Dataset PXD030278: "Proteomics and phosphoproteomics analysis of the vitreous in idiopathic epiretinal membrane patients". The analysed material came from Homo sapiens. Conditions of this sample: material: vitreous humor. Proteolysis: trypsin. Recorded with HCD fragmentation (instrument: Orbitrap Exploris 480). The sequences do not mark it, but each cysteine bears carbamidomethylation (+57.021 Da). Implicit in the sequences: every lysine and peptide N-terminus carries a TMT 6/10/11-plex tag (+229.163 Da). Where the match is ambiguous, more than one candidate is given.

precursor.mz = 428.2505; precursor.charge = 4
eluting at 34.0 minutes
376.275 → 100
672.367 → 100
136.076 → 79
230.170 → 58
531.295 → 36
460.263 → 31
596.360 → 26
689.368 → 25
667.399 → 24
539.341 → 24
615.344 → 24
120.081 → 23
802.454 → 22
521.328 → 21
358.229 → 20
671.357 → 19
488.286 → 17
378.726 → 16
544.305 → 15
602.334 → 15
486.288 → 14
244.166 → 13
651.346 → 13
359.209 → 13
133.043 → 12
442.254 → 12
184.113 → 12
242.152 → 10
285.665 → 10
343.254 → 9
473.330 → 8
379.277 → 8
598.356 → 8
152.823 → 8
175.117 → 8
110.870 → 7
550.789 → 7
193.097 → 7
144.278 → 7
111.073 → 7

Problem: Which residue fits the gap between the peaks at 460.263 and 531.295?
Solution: The gap equals 71.032 and corresponds to alanine (A), which has a residue mass of 71.037.

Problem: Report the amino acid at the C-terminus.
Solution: Lysine, i.e. K.

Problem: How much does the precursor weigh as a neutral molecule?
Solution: 1708.973 Da = 4 × (m/z − 1.00728).

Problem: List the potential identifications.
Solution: ETAASLLQAGYK
Probability: 99%

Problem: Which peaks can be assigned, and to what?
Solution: 136.076 [Imm-Y], 230.170 [whole tag], 242.152 [int(LQ)], 359.209 [b1], 376.275 [y1], 442.254 [b2-H2O], 460.263 [b2], 521.328 [y2-H2O], 531.295 [b3], 539.341 [y2], 596.360 [y3], 602.334 [b4], 667.399 [y4], 671.357 [b5-H2O], 689.368 [b5], 802.454 [b6]

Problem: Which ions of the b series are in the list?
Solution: b1, b2, b3, b4, b5 and b6.

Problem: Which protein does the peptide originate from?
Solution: Prothrombin (F2, P00734), residues 487 to 498.

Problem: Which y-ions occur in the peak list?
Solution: y1, y2, y3 and y4.

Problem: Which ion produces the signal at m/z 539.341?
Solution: The ion at m/z 539.341 is y2, corresponding to the last 2 residues (YK), charge 1+.